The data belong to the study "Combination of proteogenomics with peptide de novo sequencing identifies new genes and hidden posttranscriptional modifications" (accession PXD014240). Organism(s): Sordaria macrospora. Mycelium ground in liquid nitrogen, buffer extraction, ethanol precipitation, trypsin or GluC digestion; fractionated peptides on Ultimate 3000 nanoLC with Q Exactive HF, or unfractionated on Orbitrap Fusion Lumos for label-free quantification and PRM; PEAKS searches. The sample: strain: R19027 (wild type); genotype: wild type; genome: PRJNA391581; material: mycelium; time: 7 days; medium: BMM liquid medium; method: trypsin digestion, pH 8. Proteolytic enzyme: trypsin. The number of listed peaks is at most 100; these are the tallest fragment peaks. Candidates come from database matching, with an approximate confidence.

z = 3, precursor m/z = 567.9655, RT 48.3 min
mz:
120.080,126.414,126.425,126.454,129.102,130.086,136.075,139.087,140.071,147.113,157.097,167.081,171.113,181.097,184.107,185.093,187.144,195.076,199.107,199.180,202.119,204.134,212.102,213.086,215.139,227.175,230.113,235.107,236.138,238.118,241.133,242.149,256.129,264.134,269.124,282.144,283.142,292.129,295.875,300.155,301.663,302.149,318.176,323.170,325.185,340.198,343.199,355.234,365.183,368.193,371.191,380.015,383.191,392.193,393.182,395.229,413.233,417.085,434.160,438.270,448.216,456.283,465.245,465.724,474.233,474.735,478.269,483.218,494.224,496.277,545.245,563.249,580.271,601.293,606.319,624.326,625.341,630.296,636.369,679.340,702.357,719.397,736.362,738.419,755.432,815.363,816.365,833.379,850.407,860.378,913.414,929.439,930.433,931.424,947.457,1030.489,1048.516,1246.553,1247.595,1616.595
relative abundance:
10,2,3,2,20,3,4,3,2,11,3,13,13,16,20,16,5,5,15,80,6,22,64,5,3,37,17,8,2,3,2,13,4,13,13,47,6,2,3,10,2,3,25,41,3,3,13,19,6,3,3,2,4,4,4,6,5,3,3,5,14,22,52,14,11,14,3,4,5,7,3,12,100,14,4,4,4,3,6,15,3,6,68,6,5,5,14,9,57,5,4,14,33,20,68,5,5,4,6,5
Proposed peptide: ILQTPTTPNGVDFNGK
Match probability: 99%
Mods: none | Calculated mass: 1700.8733 Da | Precursor error: +0.8 ppm | Explained intensity: 75% | Bonds covered: 13 of 15 | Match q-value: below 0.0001 | Protein match: Trehalose-6-phosphate synthase (SMACR_06043, A0A8S8ZHB7) | Measured neutral mass: 1700.875 Da | Order not fixed by the main ion series: P5-T6
Annotation:
  580.27 y5
  199.18 a2
  736.36 y7
  947.46 y9
  212.10 PN internal
  850.41 y8
  465.25 y4
  282.14 TPT-H2O internal
  227.18 b2
  930.43 y9-NH3
  318.18 y3
  456.28 b4
  204.13 y2
  129.10 y1-H2O
  184.11 PN-CO internal
  355.23 b3
  230.11 QT internal
  181.10 TP-H2O internal
  679.34 y6
  199.11 TP internal
  929.44 y9-H2O
  448.22 y4-NH3
  465.72 y9-NH3++
  242.15 LQ internal
  269.12 PNG internal
  171.11 TP-CO internal
  343.20 LQT internal
  563.25 y5-NH3
  147.11 y1
  474.23 y9++
  300.16 TPT internal
  120.08 imm(F)
  833.38 y8-NH3
  202.12 QT-CO internal
  636.37 b6-H2O
  1048.52 y10
  438.27 b4-H2O
  1030.49 y10-H2O
  755.43 b7
  483.22 PNGVD internal
  325.19 LQT-H2O internal
  157.10 GV internal
  368.19 PNGV internal
  130.09 y1-NH3